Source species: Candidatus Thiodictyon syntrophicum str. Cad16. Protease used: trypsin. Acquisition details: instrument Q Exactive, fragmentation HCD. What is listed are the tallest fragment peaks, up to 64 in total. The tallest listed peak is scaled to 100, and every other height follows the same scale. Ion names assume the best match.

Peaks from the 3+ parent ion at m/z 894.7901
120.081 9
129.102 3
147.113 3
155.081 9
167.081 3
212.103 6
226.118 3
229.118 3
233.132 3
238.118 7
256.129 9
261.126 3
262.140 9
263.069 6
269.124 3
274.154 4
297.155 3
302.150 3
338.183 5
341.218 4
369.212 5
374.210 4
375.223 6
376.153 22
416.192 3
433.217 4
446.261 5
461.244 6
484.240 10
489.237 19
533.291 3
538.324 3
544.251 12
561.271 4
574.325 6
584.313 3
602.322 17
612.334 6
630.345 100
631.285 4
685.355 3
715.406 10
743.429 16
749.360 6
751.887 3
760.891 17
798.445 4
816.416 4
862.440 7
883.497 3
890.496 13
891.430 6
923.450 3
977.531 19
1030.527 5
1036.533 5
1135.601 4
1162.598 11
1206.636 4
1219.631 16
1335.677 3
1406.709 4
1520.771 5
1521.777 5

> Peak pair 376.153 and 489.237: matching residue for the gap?
Here the gap is 113.084, a match for leucine or isoleucine (L/I) with its residue mass of 113.084.

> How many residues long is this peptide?
25 residues in total.

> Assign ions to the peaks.
y1 (147.11); y2 (262.14); y3 (375.22); y4 (446.26); y5 (533.29); y6 (630.35); y7 (743.43); y8 (890.50); y9 (977.53); y12 (1219.63); y15²⁺ (760.89); b2 (229.12); b3 (376.15); b4 (489.24); b5 (602.32); b6 (715.41); b7 (862.44); y1-H2O (129.10); y6-H2O (612.33); y15-H2O²⁺ (751.89); b5-CH4SO (538.32); b5-H2O (584.31); b7-CH4SO (798.45); b9-H2O (1030.53); a4 (461.24); a5 (574.33); internal PG (155.08); internal NP (212.10); internal M[Oxidation]I-CO (233.13); internal PSA-H2O (238.12); internal PSA (256.13); internal M[Oxidation]I (261.13); internal DM[Oxidation] (263.07); internal NPG (269.12); internal PGF (302.15); internal IPSA (369.21); internal M[Oxidation]IL (374.21); internal NPGF (416.19); internal PSALD (484.24); internal PGFGGQ (544.25); Imm-F (120.08)

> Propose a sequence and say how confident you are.
IDM[Oxidation]ILLM[Oxidation]SVNPGFGGQSFIPSALDK
Assignment confidence: 99%

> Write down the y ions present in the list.
y1, y2, y3, y4, y5, y6, y7, y8, y9, y12 and y15.